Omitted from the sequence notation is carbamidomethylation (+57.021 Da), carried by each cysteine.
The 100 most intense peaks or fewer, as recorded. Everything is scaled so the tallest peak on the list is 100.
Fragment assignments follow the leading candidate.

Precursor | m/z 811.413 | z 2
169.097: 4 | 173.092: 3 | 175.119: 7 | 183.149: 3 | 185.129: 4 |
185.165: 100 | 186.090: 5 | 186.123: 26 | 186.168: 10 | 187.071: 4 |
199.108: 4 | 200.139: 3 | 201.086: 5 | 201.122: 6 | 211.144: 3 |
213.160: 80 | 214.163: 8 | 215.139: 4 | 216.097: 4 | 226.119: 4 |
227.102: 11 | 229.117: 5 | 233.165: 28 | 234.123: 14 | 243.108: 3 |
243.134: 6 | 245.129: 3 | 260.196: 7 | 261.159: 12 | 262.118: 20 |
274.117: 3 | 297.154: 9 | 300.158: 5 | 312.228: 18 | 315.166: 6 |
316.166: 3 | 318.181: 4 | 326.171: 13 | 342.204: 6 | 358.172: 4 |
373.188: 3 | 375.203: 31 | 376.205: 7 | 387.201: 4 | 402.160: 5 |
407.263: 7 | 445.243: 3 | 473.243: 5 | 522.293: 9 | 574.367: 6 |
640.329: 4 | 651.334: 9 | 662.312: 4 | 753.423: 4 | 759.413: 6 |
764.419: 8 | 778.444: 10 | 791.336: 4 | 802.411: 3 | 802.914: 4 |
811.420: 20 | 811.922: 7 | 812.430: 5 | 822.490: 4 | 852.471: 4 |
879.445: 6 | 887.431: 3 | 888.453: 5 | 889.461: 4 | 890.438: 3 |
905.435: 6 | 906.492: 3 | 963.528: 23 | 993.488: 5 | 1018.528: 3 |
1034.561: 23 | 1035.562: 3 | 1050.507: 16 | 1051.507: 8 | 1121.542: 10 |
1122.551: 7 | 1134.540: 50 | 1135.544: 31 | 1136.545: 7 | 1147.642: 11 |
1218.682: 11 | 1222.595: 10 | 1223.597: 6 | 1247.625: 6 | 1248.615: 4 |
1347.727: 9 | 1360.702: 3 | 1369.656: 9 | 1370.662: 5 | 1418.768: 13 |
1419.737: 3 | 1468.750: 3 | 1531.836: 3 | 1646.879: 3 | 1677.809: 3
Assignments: {"1134.540": "y10", "375.203": "b3", "1135.544": "y10 iso1", "811.420": "p^2+", "262.118": "b2", "234.123": "a2", "175.119": "y1", "811.922": "p^2+ iso1", "1136.545": "y10 iso2", "376.205": "b3 iso1", "1247.625": "b11", "812.430": "p^2+ iso2", "662.312": "y6", "802.914": "p-18^2+ iso1", "358.172": "b3-17", "802.411": "p-18^2+", "1360.702": "y12"}
Suggested sequence: NFLIPFVESAEEAR
Assignment confidence: high, 98%
Modified residues: none | Elemental formula: C74H112N18O23 | Calculated mass: 1620.8148 Da | Matched intensity: 23% | Cleavages seen: 6 of 13 | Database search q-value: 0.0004 | Taxon: Cupriavidus metallidurans | Observed mass: 1620.811 Da | Residues whose order the peaks leave open: N1-F2, P5-E8, S9-E11, E12-A13

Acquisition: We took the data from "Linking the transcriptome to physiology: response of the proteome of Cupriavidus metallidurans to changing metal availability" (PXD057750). Organism(s): Cupriavidus metallidurans CH34. Sample details: medium: Tris-buffered mineral salt medium with sodium gluconate. For digestion, trypsin was used. MS2 spectra: HCD, acquired on Orbitrap Exploris 480.